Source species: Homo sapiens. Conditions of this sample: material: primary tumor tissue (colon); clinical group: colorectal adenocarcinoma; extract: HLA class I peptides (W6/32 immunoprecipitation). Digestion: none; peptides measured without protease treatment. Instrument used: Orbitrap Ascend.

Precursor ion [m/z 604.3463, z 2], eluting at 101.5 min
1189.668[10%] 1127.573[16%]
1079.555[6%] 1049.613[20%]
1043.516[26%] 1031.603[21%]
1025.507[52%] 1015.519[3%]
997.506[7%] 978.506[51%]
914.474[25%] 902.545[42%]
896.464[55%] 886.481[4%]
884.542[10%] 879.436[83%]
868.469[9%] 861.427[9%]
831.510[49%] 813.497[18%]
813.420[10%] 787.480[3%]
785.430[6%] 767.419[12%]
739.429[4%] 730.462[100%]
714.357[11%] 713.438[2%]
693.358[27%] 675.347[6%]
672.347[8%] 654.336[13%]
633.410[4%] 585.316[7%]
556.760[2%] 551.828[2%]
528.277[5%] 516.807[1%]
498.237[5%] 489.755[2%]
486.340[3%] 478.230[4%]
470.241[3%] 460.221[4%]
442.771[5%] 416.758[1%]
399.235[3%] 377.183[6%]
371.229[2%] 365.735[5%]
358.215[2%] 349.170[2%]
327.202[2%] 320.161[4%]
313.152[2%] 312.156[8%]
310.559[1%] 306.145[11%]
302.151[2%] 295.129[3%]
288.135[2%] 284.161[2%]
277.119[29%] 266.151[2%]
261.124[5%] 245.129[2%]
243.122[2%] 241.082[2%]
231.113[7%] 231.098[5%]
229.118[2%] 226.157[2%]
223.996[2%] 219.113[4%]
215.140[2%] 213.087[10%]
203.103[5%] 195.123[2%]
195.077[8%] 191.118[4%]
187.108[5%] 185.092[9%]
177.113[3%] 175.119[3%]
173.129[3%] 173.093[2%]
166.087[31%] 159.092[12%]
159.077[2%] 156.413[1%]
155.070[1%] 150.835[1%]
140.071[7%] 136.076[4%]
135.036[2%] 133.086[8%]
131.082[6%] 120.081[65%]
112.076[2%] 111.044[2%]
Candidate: SAFATPFLVVR
Reliability: 99%
Modified residues: none
Calculated monoisotopic mass: 1206.6761 Da
Matched intensity: 36%
Cleavages seen: 7 of 10
Neutral mass: 1206.678 Da
Order taken from the database: S1-A2, L8-V10
Ion assignments:
120.08,immonium F
131.08,a2
159.08,b2
175.12,y1
288.14,b3-H2O
302.15,internal-FAT-H2O
306.15,b3
320.16,internal-FAT
358.22,internal-PFL
365.74,y6^2
377.18,b4
442.77,y8-H2O^2
460.22,b5-H2O
478.23,b5
486.34,y4
551.83,y10-H2O^2
633.41,y5
713.44,y6-NH3
730.46,y6
813.50,y7-H2O
831.51,y7
884.54,y8-H2O
902.55,y8
1031.60,y9-H2O
1049.61,y9
Probable second peptide in the scan: ETVWRLEEF, charge 2, m/z 604.80; its peaks: y1 166.09, b2 231.10, y2 295.13, b5 672.35, y5 693.36, b6 785.43, y6 879.44, b7 914.47, y7 978.51, b8 1043.52, y8 1079.56